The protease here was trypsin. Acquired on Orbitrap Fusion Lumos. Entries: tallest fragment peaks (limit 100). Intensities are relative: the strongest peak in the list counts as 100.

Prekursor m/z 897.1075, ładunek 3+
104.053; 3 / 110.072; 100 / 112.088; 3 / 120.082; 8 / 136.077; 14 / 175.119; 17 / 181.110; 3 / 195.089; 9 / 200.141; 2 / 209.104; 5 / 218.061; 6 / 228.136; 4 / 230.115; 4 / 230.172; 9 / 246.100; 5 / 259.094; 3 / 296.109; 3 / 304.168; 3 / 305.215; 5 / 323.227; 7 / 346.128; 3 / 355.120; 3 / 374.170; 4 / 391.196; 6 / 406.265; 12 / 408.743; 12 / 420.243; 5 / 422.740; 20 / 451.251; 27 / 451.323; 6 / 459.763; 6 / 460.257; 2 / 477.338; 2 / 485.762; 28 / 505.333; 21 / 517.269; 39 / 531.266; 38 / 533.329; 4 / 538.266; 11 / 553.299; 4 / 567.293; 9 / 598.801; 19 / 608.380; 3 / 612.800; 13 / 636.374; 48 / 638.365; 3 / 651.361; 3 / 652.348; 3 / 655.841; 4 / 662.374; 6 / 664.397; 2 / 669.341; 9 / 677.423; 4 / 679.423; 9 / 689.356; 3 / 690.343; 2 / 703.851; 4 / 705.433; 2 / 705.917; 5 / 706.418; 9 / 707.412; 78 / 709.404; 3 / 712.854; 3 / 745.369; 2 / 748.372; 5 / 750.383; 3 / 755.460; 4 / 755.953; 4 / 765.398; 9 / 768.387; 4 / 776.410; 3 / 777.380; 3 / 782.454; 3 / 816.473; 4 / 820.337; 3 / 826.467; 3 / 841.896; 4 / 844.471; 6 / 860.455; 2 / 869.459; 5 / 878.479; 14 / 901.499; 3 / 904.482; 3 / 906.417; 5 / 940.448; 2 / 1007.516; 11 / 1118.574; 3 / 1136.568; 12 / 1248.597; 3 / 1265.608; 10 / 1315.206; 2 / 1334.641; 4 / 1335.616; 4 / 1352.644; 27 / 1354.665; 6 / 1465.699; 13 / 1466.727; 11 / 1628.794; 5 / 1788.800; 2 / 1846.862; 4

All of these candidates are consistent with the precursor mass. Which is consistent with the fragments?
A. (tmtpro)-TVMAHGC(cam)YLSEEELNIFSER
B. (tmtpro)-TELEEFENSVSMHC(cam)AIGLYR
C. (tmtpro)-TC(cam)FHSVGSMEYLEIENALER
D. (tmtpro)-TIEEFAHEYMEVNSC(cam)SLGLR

The answer is (tmtpro)-TVMAHGC(cam)YLSEEELNIFSER, option A.

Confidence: 0.99
Matched peaks:
ion	m/z
Imm-M	104.05
Imm-H	110.07
Imm-R-NH3	112.09
Imm-F	120.08
Imm-Y	136.08
y1	175.12
internal AH-CO	181.11
internal HG	195.09
internal LN-CO	200.14
internal AH	209.10
internal GC(cam)	218.06
internal LN	228.14
internal EE	259.09
tag ion	305.22
internal SEE	346.13
internal HGC(cam)	355.12
y3-NH3	374.17
y3	391.20
b1	406.27
b5²⁺	422.74
b6²⁺	451.25
a2	477.34
b2	505.33
b7²⁺	531.27
y4	538.27
a3	608.38
b8²⁺	612.80
b3	636.37
b9²⁺	669.34
b10-H2O²⁺	703.85
b4	707.41
b10²⁺	712.85
y6-NH3	748.37
y6	765.40
b11²⁺	777.38
a5	816.47
b5-H2O	826.47
b12²⁺	841.90
b5	844.47
y7	878.48
b6	901.50
b13²⁺	906.42
y8	1007.52
y9	1136.57
y10	1265.61
y11-H2O	1334.64
y11-NH3	1335.62
y11	1352.64
y13	1628.79